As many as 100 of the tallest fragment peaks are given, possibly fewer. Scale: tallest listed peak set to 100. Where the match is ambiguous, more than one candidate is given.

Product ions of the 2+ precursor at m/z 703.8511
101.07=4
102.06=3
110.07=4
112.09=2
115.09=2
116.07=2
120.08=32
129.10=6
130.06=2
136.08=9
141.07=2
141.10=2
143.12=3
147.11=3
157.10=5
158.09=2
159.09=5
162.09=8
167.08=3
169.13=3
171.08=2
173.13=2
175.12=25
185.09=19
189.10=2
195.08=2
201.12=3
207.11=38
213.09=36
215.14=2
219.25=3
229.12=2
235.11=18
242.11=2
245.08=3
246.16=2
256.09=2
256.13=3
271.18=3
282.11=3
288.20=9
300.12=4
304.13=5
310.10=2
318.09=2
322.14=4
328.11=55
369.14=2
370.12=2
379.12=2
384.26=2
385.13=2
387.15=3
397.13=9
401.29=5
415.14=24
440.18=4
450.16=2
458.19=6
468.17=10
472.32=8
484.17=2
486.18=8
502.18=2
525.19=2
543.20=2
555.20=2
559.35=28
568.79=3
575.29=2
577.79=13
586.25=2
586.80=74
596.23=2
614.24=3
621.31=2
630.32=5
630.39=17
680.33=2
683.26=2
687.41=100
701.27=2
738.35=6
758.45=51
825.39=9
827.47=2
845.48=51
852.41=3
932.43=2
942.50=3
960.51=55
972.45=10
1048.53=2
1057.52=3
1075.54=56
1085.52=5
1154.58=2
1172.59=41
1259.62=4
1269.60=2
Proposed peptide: FSPDDSAGASALLR, probability 99%
PTMs: none
Molecular formula: C60H95N17O22
Theoretical neutral mass: 1405.6838 Da
Precursor error: +2.8 ppm
Explained intensity: 80%
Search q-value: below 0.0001
Measured neutral mass: 1405.688 Da
Stretches of unproven order: none
Peak assignments: 112.09 imm R-NH3, 120.08 imm F, 157.10 internal-SP-CO, 158.09 y1-NH3, 167.08 internal-SP-H2O, 175.12 y1, 185.09 internal-SP, 207.11 a2, 213.09 internal-PD, 235.11 b2, 271.18 y2-NH3, 282.11 internal-SPD-H2O, 288.20 y2, 300.12 internal-SPD, 318.09 internal-DDS, 328.11 internal-PDD, 384.26 y3-NH3, 401.29 y3, 415.14 internal-SPDD, 472.32 y4, 486.18 internal-PDDSA, 543.20 internal-PDDSAG, 559.35 y5, 577.79 y12-H2O++, 586.80 y12++, 621.31 y13-H2O++, 630.32 y13++, 630.39 y6, 687.41 y7, 758.45 y8, 827.47 y9-H2O, 845.48 y9, 942.50 y10-H2O, 960.51 y10, 1057.52 y11-H2O, 1075.54 y11, 1154.58 y12-H2O, 1172.59 y12, 1259.62 y13

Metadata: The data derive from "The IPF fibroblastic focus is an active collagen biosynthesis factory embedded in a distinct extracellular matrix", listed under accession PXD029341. Biological source: Homo sapiens. Sample conditions: material: lung tissue, laser capture microdissected; clinical group: non-fibrotic control. For digestion, trypsin was used. The mass spectrometer used was Q Exactive HF, with HCD as the fragmentation method.